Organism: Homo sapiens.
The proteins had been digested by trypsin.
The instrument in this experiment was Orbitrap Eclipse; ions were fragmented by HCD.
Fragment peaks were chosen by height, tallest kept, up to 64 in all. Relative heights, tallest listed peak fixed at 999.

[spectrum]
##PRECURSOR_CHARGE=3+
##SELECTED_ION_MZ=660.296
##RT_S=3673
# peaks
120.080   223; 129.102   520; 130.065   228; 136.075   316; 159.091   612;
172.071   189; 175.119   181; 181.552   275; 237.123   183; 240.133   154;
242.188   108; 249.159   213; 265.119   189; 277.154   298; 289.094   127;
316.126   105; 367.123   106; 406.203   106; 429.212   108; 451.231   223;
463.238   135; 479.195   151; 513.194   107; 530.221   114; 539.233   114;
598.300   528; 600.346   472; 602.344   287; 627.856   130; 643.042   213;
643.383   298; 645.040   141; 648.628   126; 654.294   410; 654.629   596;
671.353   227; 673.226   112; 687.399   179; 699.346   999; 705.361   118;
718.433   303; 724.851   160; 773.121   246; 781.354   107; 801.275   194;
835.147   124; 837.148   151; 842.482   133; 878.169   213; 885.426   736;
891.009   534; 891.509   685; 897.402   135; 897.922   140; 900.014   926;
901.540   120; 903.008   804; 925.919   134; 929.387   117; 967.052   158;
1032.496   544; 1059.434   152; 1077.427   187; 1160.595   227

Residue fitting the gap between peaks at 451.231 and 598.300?
Spacing 147.069 -> phenylalanine (F), residue mass 147.068.

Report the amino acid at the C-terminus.
R = arginine.

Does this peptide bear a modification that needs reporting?
Yes, specifically carbamidomethylation on C6.

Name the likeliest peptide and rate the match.
QGSEEC(cam)QKFWTFFER 0.99

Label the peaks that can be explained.
* 120.080 = Imm-F
* 159.091 = Imm-W
* 175.119 = y1
* 451.231 = y3
* 513.194 = b5-H2O
* 598.300 = y4
* 654.294 = parent-H2O³⁺
* 654.629 = parent-NH3³⁺
* 673.226 = b6-H2O
* 699.346 = y5
* 724.851 = y10²⁺
* 801.275 = b7-H2O
* 885.426 = y6
* 897.402 = y13²⁺
* 925.919 = y14²⁺
* 929.387 = b8-H2O
* 1032.496 = y7
* 1077.427 = b9-NH3
* 1160.595 = y8